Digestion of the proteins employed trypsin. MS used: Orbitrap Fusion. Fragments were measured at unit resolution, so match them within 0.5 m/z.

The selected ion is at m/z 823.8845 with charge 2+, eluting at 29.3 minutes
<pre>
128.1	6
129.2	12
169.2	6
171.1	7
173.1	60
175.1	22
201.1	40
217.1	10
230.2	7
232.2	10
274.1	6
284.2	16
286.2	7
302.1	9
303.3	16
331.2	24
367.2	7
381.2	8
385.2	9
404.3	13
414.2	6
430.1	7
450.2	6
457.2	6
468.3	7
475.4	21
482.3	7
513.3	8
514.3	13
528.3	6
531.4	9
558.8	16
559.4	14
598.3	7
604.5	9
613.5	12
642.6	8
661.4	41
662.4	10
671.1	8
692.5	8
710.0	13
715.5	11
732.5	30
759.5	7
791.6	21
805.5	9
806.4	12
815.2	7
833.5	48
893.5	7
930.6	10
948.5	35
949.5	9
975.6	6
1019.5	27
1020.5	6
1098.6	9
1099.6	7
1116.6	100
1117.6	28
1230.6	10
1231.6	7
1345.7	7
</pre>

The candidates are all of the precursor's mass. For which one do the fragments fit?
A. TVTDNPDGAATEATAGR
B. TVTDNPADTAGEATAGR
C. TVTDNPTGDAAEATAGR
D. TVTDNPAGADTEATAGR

B

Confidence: near certain
Labelled peaks: {"173.1": "a2", "175.1": "y1", "201.1": "b2", "232.2": "y2", "274.1": "a3", "284.2": "b3-H2O", "286.2": "y3-NH3", "302.1": "b3", "303.3": "y3", "404.3": "y4", "457.2": "y5-H2O", "475.4": "y5", "513.3": "b5-H2O", "514.3": "b5-NH3", "531.4": "b5", "558.8": "y12²⁺", "604.5": "y6", "661.4": "y7", "662.4": "y7 M+1", "732.5": "y8", "833.5": "y9", "930.6": "y10-H2O", "948.5": "y10", "949.5": "y10 M+1", "1019.5": "y11", "1020.5": "y11 M+1", "1098.6": "y12-H2O", "1116.6": "y12", "1117.6": "y12 M+1", "1230.6": "y13", "1231.6": "y13 M+1", "1345.7": "y14"}